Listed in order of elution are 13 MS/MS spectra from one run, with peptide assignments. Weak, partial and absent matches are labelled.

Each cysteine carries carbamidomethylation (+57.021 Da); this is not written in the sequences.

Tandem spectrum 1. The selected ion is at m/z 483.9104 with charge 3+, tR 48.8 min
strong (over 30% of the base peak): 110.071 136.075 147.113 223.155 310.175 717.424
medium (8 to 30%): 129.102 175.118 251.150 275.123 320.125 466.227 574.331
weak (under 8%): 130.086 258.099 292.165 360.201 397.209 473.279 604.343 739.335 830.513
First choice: HHGLMYHTIGQR
P(correct): 0.99
Share of listed intensity explained: 41%; Organism: Pseudomonas putida; Residues the ladder does not order: G3-Y6, G10-Q11
Labelled peaks: 110.071 -> H immonium | 136.075 -> Y immonium | 175.118 -> y1+ | 275.123 -> b2+ | 360.201 -> y3+ | 473.279 -> y4+ | 574.331 -> y5+ | 739.335 -> b6+

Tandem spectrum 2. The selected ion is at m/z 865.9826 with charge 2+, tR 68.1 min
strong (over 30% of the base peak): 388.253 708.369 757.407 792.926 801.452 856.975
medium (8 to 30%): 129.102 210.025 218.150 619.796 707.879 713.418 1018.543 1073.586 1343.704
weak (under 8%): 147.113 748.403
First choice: EHRKPEQLPLDAVAK
P(correct): 0.90
Share of listed intensity explained: 80%; Organism: Pseudomonas putida; Residues the ladder does not order: H2-L8, P9-D11
Labelled peaks: 129.102 -> y1-H2O+ | 147.113 -> y1+ | 218.150 -> y2+ | 388.253 -> y4+ | 707.879 -> b12++ | 713.418 -> y7+ | 748.403 -> b13-H2O++ | 757.407 -> b13++ | 792.926 -> b14++ | 801.452 -> y14++ | 856.975 -> parent-H2O++ | 1018.543 -> b8+ | 1343.704 -> b11+

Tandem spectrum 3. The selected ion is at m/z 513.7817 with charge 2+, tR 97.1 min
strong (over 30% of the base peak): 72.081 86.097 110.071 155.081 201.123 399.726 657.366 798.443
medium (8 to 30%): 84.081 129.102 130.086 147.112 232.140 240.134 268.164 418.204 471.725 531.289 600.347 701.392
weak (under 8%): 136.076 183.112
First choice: EVPGLIADGR
P(correct): 0.99
Share of listed intensity explained: 70%; Organism: Pseudomonas putida; Residues the ladder does not order: E1-V2, G4-L5, A7-D8, G9-R10
Labelled peaks: 72.081 -> V immonium | 86.097 -> L/I immonium | 155.081 -> internal PG | 201.123 -> a2+ | 232.140 -> y2+ | 268.164 -> internal PGL | 399.726 -> y8++ | 418.204 -> y4+ | 531.289 -> y5+ | 701.392 -> y7+ | 798.443 -> y8+

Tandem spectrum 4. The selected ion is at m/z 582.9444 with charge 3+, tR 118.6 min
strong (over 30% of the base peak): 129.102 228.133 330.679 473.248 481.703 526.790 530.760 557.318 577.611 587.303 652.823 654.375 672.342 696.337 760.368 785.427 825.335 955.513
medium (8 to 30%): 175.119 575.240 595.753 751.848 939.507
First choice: SRSEDYSHLDWVPR
P(correct): 0.90
Share of listed intensity explained: 26%; Organism: Pseudomonas putida; Residues the ladder does not order: S1-D5, Y6-S7, W11-P13
Labelled peaks: 175.119 -> y1+ | 481.703 -> b8++ | 557.318 -> y4+ | 575.240 -> b5+ | 595.753 -> b10++ | 672.342 -> y5+ | 785.427 -> y6+ | 825.335 -> b7+

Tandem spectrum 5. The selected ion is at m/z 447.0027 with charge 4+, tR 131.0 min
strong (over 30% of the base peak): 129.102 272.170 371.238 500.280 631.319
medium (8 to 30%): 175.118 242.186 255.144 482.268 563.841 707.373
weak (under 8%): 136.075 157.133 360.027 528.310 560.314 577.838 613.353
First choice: LKEELKLSNVMEVPR
P(correct): 0.98
Share of listed intensity explained: 48%; Organism: Pseudomonas putida; Residues the ladder does not order: L1-K2, E3-L5, K6-N9, M11-E12
Labelled peaks: 175.118 -> y1+ | 242.186 -> b2+ | 255.144 -> y2-NH3+ | 272.170 -> y2+ | 371.238 -> y3+ | 482.268 -> y4-H2O+ | 528.310 -> b9++ | 577.838 -> b10++ | 613.353 -> b5+ | 631.319 -> y5+

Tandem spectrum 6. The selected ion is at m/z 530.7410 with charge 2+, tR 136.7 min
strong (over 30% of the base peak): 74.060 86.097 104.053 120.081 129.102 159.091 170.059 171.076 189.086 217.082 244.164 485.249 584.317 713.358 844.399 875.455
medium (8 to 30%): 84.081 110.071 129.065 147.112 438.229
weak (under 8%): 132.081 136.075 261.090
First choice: TDMEVYRF
P(correct): 0.99
Share of listed intensity explained: 54%; Organism: Pseudomonas putida; Residues the ladder does not order: T1-D2, Y6-F8
Labelled peaks: 74.060 -> a1+ | 104.053 -> M immonium | 120.081 -> F immonium | 136.075 -> Y immonium | 189.086 -> a2+ | 217.082 -> b2+ | 261.090 -> internal ME | 485.249 -> y3+ | 584.317 -> y4+ | 713.358 -> y5+ | 844.399 -> y6+

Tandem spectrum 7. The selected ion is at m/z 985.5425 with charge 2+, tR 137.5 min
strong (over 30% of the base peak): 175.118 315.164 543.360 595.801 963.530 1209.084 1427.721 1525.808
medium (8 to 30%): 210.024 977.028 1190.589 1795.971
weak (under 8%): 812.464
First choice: TVNIPSYQVRPGDVVAVR
P(correct): 0.60
Next best: none of these, 0.40
Labelled peaks: 175.118 -> y1+ | 315.164 -> b3+ | 543.360 -> y5+ | 812.464 -> y8+ | 977.028 -> parent-NH3++ | 1427.721 -> b13+ | 1525.808 -> y14-NH3+ | 1795.971 -> b17+

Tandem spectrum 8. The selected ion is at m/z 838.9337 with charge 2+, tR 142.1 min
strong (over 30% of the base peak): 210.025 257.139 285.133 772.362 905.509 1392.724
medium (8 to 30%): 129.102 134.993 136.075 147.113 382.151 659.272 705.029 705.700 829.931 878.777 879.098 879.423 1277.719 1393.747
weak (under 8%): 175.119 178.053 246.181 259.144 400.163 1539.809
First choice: HFDTSALPQYGTLVK
P(correct): 0.99
Share of listed intensity explained: 73%; Organism: Pseudomonas putida; Residues the ladder does not order: T4-A6, P8-L13
Labelled peaks: 129.102 -> y1-H2O+ | 136.075 -> Y immonium | 147.113 -> y1+ | 246.181 -> y2+ | 257.139 -> a2+ | 285.133 -> b2+ | 382.151 -> b3-H2O+ | 400.163 -> b3+ | 659.272 -> b6+ | 772.362 -> b7+ | 829.931 -> parent-H2O++ | 905.509 -> y8+ | 1277.719 -> y12+ | 1392.724 -> y13+ | 1539.809 -> y14+

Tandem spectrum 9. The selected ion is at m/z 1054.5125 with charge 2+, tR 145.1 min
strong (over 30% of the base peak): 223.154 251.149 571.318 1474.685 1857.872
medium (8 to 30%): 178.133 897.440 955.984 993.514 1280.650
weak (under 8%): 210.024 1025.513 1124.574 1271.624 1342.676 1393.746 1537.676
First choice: HIPDMTAAFVQPNDPAVER
P(correct): 0.90
Share of listed intensity explained: 78%; Organism: Pseudomonas putida; Residues the ladder does not order: H1-I2, P3-A7, P12-D14, P15-R19
Labelled peaks: 223.154 -> a2+ | 251.149 -> b2+ | 571.318 -> y5+ | 897.440 -> y8+ | 1025.513 -> y9+ | 1124.574 -> y10+ | 1271.624 -> y11+ | 1342.676 -> y12+ | 1857.872 -> y17+

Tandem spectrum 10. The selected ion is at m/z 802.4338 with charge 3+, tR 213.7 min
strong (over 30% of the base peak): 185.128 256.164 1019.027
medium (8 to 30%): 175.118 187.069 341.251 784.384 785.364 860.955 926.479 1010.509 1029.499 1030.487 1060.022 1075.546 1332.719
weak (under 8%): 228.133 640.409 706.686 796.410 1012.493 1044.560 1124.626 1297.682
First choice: LAAIGQMSTSIAHELNQPLAALR
P(correct): 0.90
Share of listed intensity explained: 77%; Organism: Pseudomonas putida; Residues the ladder does not order: L1-A2, G5-Q6, S8-I11, A12-H13, E14-Q17, P18-L22
Labelled peaks: 175.118 -> y1+ | 185.128 -> b2+ | 228.133 -> internal LN | 256.164 -> b3+ | 640.409 -> y6+ | 860.955 -> y16++ | 926.479 -> y17++ | 1010.509 -> y19-NH3++ | 1019.027 -> y19++ | 1075.546 -> y20++ | 1124.626 -> y10+ | 1332.719 -> y12+

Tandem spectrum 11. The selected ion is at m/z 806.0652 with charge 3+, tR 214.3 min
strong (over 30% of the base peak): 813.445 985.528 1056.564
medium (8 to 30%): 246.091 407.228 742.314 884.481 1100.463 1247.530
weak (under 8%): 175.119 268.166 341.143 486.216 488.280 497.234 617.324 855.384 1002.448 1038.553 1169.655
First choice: MNPDQGVSAAEFIATAPVEEIAR
P(correct): 0.99
Share of listed intensity explained: 96%; Organism: Pseudomonas putida; Residues the ladder does not order: M1-N2, P3-V7, S8-E11, P17-V18, E20-A22
Labelled peaks: 175.119 -> y1+ | 246.091 -> b2+ | 268.166 -> internal APV | 341.143 -> internal PDQ | 407.228 -> y7++ | 488.280 -> y4+ | 497.234 -> internal PDQGV | 617.324 -> y5+ | 742.314 -> b7+ | 813.445 -> y7+ | 884.481 -> y8+ | 985.528 -> y9+ | 1038.553 -> y10-H2O+ | 1056.564 -> y10+ | 1100.463 -> b11+ | 1169.655 -> y11+ | 1247.530 -> b12+

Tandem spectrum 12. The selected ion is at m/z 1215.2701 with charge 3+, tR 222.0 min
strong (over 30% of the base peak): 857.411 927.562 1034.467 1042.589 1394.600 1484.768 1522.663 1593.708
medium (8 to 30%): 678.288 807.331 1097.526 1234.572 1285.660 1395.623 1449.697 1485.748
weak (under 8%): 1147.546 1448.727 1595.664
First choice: GKWVLTAGLGGMGGAQPLAATLAGACSLNIECQQSR
P(correct): 0.90
Share of listed intensity explained: 60%; Organism: Pseudomonas putida; Residues the ladder does not order: G1-G14, A15-Q16, P17-L22, G24-A25, N29-I30, C32-R36
Labelled peaks: 678.288 -> y5+ | 807.331 -> y6+ | 1034.467 -> y8+ | 1147.546 -> y9+ | 1234.572 -> y10+ | 1285.660 -> b14+ | 1394.600 -> y11+ | 1484.768 -> b16+ | 1522.663 -> y13+ | 1593.708 -> y14+

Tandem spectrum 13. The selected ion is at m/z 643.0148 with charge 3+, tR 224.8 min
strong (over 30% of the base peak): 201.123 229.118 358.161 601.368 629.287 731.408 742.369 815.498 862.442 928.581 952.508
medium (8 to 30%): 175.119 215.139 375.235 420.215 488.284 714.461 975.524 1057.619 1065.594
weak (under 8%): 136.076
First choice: ERVEDIPLLMNELISR
P(correct): 0.99
Share of listed intensity explained: 59%; Organism: Pseudomonas putida; Residues the ladder does not order: E1-D5, N11-L13, I14-S15
Labelled peaks: 175.119 -> y1+ | 201.123 -> internal IS | 375.235 -> y3+ | 420.215 -> b7++ | 629.287 -> b5+ | 731.408 -> y6+ | 742.369 -> b6+ | 862.442 -> y7+ | 952.508 -> b8+ | 975.524 -> y8+ | 1065.594 -> b9+
Probably mixed in: DLELTLLALER/2 at m/z 643.37, with 229.118 -> b2+ | 358.161 -> b3+ | 488.284 -> y4+ | 601.368 -> y5+ | 815.498 -> y7+ | 928.581 -> y8+ | 1057.619 -> y9+

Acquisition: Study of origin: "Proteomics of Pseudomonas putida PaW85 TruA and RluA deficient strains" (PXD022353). Species of origin: Pseudomonas putida KT2440. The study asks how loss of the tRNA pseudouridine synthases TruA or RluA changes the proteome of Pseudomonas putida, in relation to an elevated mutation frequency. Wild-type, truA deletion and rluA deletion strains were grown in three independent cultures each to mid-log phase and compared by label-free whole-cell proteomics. Sample conditions: strain: PaW85 (KT2440 isogenic); material: whole cells; genotype: wild type; medium: M9 glucose + casamino acids; time: mid-log phase. Proteolysis was carried out with trypsin. For these measurements the instrument was LTQ Orbitrap XL.